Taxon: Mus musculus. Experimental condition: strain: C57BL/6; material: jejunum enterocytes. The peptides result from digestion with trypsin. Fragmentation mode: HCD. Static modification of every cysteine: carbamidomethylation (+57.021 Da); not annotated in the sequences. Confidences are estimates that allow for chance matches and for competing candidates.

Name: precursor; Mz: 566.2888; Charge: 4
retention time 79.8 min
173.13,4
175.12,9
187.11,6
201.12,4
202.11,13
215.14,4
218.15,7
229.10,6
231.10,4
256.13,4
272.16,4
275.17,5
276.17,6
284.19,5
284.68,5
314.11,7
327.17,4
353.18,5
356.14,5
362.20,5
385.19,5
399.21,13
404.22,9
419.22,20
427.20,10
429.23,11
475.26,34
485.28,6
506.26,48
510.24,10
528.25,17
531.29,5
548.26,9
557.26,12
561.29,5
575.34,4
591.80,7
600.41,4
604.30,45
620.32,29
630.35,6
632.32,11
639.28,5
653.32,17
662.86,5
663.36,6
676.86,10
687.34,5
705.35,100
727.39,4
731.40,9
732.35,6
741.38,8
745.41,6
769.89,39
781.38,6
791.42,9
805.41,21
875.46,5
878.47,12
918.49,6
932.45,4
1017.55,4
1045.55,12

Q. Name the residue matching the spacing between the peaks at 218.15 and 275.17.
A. gap=57.02; residue=glycine (G); residue mass=57.02

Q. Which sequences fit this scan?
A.
1. [+42.0106]-WRYPSLSLHGIEGAFSGSGAK, 85%
2. another sequence or form, 15%

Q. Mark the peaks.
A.
- 218.15: y2 +AK
- 275.17: y3 +G
- 362.20: y4 +S
- 419.22: y5 +G
- 506.26: y6 +S
- 653.32: y7 +F
- 327.17: y7++
- 781.38: y9 +GA
- 229.10: b1 +[+42.0106]-W
- 385.19: b2 +R
- 548.26: b3 +Y
- 732.35: b5 +PS
- 932.45: b7 +LS
- 1045.55: b8 +L
- 591.80: b9++ +H
- 620.32: b10++ +G
- 676.86: b11++ +I
- 741.38: b12++ +E
- 769.89: b13++ +G
- 805.41: b14++ +A
- 201.12: y2-NH3
- 1017.55: a8

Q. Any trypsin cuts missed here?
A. 1 missed, following R2.